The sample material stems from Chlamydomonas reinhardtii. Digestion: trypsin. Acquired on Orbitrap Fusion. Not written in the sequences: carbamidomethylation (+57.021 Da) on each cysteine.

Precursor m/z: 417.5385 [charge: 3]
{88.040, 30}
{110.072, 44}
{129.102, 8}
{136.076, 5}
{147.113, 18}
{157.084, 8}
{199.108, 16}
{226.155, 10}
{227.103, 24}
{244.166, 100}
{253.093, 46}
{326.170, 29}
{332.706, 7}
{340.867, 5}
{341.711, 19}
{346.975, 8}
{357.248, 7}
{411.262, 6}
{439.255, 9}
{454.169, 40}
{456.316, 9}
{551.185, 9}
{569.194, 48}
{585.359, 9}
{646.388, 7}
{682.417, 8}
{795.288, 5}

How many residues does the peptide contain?
It has 12 residues.

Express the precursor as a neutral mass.
1249.594 Da; that is (m/z − 1.00728) times 3.

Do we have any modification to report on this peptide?
None.

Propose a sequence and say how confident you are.
HDSGGDPEVIPK
Estimated confidence: almost certain, 99%
Runners-up: nothing close

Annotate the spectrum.
y1: 147.113
y2: 244.166
y3: 357.248
y4: 456.316
y5: 585.359
y6: 682.417
y6 2+: 341.711
b2: 253.093
b5: 454.169
b6: 569.194
b8: 795.288
y1-H2O: 129.102
y2-H2O: 226.155
y6-H2O 2+: 332.706
b6-H2O: 551.185
int PE-CO: 199.108
int PE: 227.103
int PEV: 326.170
int PEVI: 439.255
Imm-D: 88.040
Imm-H: 110.072

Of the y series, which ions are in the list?
y1, y2, y3, y4, y5 and y6.

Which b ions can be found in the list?
b2, b5, b6 and b8.

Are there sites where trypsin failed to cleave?
No.

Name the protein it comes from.
Peptidase M16C associated domain-containing protein (CHLRE_01g020918v5, A0A2K3E651), residues 277 to 288.